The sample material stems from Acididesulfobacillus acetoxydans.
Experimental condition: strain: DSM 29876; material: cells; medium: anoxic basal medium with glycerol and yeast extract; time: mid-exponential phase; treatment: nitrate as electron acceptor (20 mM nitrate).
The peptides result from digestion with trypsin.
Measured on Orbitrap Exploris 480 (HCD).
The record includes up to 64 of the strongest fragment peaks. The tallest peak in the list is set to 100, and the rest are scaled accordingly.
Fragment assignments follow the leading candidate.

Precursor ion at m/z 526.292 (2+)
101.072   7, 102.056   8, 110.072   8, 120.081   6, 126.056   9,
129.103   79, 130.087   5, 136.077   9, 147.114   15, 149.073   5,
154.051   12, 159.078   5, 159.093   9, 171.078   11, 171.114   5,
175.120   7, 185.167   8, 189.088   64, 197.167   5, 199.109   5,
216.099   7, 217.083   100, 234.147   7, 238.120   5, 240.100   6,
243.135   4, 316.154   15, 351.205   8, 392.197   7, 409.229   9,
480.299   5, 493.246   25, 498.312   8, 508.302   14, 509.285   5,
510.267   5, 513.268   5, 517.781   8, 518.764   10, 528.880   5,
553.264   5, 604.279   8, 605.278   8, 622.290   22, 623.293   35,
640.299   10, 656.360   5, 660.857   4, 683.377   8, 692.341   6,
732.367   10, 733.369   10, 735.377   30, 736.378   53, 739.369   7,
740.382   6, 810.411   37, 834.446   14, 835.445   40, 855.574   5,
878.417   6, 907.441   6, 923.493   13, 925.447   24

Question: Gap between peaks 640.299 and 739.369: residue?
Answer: That is a gap of 99.070, so it matches valine (V) (residue mass 99.068).

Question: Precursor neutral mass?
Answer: Using (m/z − 1.00728) × 2, the mass is 1050.569 Da.

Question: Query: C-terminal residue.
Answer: Lysine (K)

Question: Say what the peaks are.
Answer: {"y1": 147.114, "y3": 351.205, "y5": 553.264, "y6": 640.299, "y7": 739.369, "y8": 810.411, "y9": 923.493, "y1-H2O": 129.103, "y1-NH3": 130.087, "y6-H2O": 622.290, "b7-H2O": 683.377, "precursor-NH3++": 517.781, "imm F": 120.081}

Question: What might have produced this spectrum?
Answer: KLAVSSDFGK - 0.90

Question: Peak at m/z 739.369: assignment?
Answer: m/z 739.369 corresponds to y7, i.e. the last 7 residues (VSSDFGK), charge 1+.

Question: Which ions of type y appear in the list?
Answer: y1, y3, y5, y6, y7, y8 and y9.

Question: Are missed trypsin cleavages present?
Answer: 1, located after K1.